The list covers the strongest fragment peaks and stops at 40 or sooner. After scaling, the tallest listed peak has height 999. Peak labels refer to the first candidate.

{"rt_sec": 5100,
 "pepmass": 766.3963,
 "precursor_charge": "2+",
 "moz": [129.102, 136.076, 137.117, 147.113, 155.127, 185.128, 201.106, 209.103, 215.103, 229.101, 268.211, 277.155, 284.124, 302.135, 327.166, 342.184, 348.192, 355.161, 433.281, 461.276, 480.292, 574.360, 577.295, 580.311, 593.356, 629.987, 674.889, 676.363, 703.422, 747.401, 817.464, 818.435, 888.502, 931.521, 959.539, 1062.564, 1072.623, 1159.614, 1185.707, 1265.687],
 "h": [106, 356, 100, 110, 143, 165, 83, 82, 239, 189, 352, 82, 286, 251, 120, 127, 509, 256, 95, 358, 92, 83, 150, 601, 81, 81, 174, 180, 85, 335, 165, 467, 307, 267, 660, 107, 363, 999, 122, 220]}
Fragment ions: 147.11 (y1) | 577.30 (y5) | 676.36 (y6) | 747.40 (y7) | 818.44 (y8) | 931.52 (y9) | 1062.56 (y10) | 1159.61 (y11) | 580.31 (y11^2+) | 215.10 (b2) | 302.14 (b3) | 129.10 (y1-H2O) | 284.12 (b3-H2O) | 355.16 (b4-H2O) | 185.13 (internal-LA) | 201.11 (internal-PM-CO) | 229.10 (internal-PM) | 342.18 (internal-PML)
Possible sequences: {"VDSAPMLAAVQNSTK": 0.99}
Calculated monoisotopic mass: 1530.7712 Da
Mass error: +4.5 ppm
Share of listed intensity explained: 52%
Bond coverage: 10 of 14
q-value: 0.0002
Protein's organism: Drosophila melanogaster
Measured neutral mass: 1530.778 Da

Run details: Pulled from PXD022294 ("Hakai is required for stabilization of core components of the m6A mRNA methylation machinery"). Sample from Drosophila melanogaster. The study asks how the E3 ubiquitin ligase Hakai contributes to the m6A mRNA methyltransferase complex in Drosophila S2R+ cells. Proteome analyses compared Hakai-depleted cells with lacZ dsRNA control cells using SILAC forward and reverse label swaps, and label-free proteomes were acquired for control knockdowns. Experimental condition: strain: S2R+; material: cells; silac mix: Hakai knockdown (heavy) vs lacZ control knockdown (light), forward. The digest was prepared with trypsin. Instrument: Q Exactive Plus; fragmentation: HCD.